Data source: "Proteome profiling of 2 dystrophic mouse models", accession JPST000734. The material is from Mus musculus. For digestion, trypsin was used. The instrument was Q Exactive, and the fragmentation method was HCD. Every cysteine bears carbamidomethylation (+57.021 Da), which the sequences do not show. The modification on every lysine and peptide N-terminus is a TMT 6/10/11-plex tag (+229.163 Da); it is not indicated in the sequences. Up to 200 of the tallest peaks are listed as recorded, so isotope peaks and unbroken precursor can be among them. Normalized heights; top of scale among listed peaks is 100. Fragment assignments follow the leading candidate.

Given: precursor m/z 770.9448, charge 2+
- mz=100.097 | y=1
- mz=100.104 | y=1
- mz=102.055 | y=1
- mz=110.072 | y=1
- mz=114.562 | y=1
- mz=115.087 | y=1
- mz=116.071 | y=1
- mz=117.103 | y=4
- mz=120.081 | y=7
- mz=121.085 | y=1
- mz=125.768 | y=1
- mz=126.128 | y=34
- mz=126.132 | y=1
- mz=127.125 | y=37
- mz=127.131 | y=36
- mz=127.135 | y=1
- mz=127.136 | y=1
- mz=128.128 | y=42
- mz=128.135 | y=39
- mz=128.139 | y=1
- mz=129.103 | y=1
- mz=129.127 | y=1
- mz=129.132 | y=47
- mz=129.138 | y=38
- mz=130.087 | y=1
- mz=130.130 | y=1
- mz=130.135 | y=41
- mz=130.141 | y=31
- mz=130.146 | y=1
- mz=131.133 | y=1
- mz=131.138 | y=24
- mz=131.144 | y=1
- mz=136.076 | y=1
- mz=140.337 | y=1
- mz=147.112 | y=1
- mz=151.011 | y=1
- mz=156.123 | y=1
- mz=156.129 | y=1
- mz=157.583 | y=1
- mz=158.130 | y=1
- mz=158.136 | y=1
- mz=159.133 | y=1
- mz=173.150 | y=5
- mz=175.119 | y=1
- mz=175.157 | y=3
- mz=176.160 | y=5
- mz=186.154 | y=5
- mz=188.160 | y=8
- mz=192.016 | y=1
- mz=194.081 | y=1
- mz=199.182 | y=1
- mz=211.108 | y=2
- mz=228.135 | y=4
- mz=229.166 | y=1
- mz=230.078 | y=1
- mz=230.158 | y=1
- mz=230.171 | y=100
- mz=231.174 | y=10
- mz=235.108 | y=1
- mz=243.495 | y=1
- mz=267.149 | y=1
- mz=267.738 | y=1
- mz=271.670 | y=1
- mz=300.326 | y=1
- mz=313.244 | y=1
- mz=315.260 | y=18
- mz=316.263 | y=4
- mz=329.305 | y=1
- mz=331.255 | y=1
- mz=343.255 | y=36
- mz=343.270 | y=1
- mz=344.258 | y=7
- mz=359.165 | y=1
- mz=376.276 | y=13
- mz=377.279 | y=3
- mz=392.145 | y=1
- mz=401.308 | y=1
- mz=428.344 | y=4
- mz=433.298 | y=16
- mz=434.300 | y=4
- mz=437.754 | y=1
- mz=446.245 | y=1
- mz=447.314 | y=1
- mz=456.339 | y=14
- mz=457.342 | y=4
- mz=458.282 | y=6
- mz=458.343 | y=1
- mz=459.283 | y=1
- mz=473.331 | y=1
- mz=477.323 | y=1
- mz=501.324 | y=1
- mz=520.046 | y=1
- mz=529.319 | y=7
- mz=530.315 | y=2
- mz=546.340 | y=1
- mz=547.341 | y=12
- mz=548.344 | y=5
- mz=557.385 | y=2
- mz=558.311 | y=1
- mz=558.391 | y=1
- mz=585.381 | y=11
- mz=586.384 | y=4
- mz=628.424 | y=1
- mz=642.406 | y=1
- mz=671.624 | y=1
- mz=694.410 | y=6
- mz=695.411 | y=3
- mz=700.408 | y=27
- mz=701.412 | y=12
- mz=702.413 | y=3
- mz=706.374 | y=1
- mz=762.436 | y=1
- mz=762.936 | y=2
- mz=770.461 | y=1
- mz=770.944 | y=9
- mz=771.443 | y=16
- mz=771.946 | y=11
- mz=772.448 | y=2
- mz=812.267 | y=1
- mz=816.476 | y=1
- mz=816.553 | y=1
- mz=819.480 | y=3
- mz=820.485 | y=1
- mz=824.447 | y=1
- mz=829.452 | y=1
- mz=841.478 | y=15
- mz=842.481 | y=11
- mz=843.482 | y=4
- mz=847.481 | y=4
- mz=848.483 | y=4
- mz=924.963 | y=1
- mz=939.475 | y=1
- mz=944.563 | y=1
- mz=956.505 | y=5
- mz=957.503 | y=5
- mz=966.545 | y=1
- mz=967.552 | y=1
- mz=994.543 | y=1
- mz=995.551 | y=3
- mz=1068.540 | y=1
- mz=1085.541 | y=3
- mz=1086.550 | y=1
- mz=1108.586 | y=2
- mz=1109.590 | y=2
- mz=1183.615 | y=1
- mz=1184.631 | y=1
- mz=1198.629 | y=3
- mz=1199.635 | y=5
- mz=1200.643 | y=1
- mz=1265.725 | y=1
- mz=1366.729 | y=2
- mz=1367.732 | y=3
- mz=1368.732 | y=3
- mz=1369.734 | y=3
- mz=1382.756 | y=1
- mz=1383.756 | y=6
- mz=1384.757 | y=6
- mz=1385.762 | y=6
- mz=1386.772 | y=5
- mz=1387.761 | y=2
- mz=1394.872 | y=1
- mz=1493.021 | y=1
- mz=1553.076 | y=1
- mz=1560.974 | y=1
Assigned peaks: 120.08 imm(F) | 121.09 imm(F) iso1 | 126.13 reporter | 126.13 reporter | 127.13 reporter | 127.13 reporter | 127.14 reporter | 127.14 reporter | 128.13 reporter | 128.14 reporter | 128.14 reporter | 129.13 reporter | 129.13 reporter | 129.14 reporter | 130.13 reporter | 130.14 reporter | 130.14 reporter | 130.15 reporter | 131.13 reporter | 131.14 reporter | 131.14 reporter | 230.17 intact tag | 231.17 intact tag iso1 | 315.26 a1 | 316.26 a1 iso1 | 343.26 b1 | 344.26 b1 iso1 | 376.28 y1 | 377.28 y1 iso1 | 392.15 int Q[Deamidated]DF | 428.34 a2 | 433.30 y2 | 434.30 y2 iso1 | 456.34 b2 | 457.34 b2 iso1 | 458.34 b2 iso2 | 530.32 y3-NH3 | 547.34 y3 | 548.34 y3 iso1 | 557.39 a3 | 558.39 a3 iso1 | 585.38 b3 | 586.38 b3 iso1 | 694.41 y4 | 695.41 y4 iso1 | 700.41 b4 | 701.41 b4 iso1 | 702.41 b4 iso2 | 762.44 parent-NH3(2+) | 770.94 parent(2+) | 771.44 parent(2+) iso1 | 771.95 parent(2+) iso2 | 772.45 parent(2+) iso3 | 819.48 a5 | 820.49 a5 iso1 | 824.45 y5-NH3 | 841.48 y5 | 842.48 y5 iso1 | 843.48 y5 iso2 | 847.48 b5 | 848.48 b5 iso1 | 939.48 y6-NH3 | 956.51 y6 | 957.50 y6 iso1 | 966.55 a6 | 994.54 b6 | 1085.54 y7 | 1086.55 y7 iso1 | 1108.59 b7 | 1109.59 b7 iso1 | 1198.63 y8
Candidate sequences:
1. LLQ[Deamidated]DFFNGK [99%]
Molecular formula: C67[13C]8H115N13[15N]2O19 | Calculated mass: 1539.8703 Da | Precursor mass error: +3.1 ppm | Matched intensity: 85% | Bond coverage: 8 of 8 | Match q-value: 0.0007 | Precursor neutral mass: 1539.875 Da